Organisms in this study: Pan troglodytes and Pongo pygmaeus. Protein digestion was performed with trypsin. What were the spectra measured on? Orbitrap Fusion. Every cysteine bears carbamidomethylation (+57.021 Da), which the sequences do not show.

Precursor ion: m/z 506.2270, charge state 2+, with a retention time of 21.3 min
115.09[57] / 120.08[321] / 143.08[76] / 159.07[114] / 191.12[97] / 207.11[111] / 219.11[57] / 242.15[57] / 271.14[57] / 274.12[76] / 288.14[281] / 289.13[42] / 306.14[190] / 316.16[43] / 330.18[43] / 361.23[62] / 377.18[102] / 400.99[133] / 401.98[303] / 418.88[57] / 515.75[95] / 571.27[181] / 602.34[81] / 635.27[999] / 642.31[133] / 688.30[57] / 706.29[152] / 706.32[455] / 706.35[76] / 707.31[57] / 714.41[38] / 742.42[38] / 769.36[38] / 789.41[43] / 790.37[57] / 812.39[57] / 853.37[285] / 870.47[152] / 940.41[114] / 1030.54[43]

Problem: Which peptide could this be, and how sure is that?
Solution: ASFAPM[+15.9949]EDK, probability 0.95

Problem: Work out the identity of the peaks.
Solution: 635.27 (y5), 706.32 (y6), 853.37 (y7), 940.41 (y8), 159.07 (b2), 306.14 (b3), 377.18 (b4), 571.27 (y5-CH4SO), 642.31 (y6-CH4SO), 688.30 (y6-H2O), 288.14 (b3-H2O), 219.11 (internal-FA), 120.08 (F immonium)

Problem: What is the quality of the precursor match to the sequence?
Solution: Calc. m/z 506.2262, error +1.5 ppm.

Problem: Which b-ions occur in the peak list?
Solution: b2, b3 and b4.